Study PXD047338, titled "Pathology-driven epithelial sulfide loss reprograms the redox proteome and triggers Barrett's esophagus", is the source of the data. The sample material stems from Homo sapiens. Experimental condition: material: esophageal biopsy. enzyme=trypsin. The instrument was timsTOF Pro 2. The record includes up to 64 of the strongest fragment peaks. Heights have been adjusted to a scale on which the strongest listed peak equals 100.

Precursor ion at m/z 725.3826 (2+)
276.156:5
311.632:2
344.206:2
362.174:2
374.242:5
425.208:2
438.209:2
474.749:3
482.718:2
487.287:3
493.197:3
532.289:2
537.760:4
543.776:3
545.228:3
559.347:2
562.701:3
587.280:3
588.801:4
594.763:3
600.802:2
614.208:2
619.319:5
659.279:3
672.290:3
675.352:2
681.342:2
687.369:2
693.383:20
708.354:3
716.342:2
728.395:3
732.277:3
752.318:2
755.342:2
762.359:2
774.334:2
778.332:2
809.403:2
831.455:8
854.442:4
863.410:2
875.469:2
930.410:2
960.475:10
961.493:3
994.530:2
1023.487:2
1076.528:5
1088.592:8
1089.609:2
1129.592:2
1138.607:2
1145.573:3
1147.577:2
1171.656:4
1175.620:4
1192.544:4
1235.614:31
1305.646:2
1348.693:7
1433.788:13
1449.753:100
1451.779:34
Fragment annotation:
  374.242 y3 +VQK
  831.455 y7
  1088.592 y9 +KE
  1235.614 y10 +M[Oxidation]
  1348.693 y11 +I
  362.174 b3 +TIM[Oxidation]
  619.319 b5 +KE
  1076.528 b9
  1175.620 b10 +V
  716.342 b6-NH3
  693.383 parent-CH4SO++
  1449.753 parent
Sequences that fit:
1. TIM[Oxidation]KENTELVQK (confidence 0.99)
Formula: C61H108N16O22S | Calculated monoisotopic mass: 1448.7545 Da | Intensity explained: 53% | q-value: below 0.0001 | Species: Homo sapiens | Neutral mass: 1448.751 Da | Order taken from the database: K4-E5, N6-L9, Q11-K12